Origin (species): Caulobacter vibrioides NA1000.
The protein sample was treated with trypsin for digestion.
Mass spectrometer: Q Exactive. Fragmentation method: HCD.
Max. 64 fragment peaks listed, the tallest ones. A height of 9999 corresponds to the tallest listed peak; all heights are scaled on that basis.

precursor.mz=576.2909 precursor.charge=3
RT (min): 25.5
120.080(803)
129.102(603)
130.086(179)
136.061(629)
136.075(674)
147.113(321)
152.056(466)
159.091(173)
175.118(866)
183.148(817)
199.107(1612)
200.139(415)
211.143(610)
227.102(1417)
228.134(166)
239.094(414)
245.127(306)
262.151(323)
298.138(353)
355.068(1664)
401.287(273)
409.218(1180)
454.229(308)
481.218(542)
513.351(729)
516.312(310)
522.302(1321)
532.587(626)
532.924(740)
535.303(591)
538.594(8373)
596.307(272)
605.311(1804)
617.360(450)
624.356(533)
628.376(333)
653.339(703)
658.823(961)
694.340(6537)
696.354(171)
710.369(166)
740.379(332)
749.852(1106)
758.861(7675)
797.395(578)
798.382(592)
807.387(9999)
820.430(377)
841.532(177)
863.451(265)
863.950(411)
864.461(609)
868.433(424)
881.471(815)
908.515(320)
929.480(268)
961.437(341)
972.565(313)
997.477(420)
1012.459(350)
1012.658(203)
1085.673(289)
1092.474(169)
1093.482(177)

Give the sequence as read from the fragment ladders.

The precursor ion (m/z 576.2909, charge 3+) has a neutral mass of 1725.851 Da.

y series from the C-terminal end, starting value H2O + H+ (19.018):
y1 175.118: +156.100 = R
y2 262.151: +87.033 = S
y3 409.218: +147.067 = F
y4 522.302: +113.084 = L/I
y5 653.339: +131.037 = M
y6 740.379: +87.040 = S
y7 797.395: +57.016 = G
y8 868.433: +71.038 = A
y9 997.477: +129.044 = E
From the final y ion to the whole peptide (MH+): 729.38 = a gap of unknown composition

Partial sequence: [729.38]EAGSMLFSR. Leu and Ile weigh the same, so both are written L.

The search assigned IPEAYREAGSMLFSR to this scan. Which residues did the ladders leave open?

729.38 Da is IPEAYR, whose residues add up to 729.381.
Its calculated mass is 1725.851 Da, and the precursor gives 1725.851.

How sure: high
Explained peaks: imm(F) 120.08, imm(Y) 136.08, y1 175.12, a2 183.15, internal PE-CO 199.11, b2 211.14, internal PE 227.10, y2-NH3 245.13, y2 262.15, internal PEA 298.14, y3 409.22, y4 522.30, y14^3+ 538.59, y5 653.34, y11^2+ 658.82, y12^2+ 694.34, y6 740.38, y13-H2O^2+ 749.85, y13^2+ 758.86, y7 797.40, y14-H2O^2+ 798.38, y14^2+ 807.39, y8 868.43, y9 997.48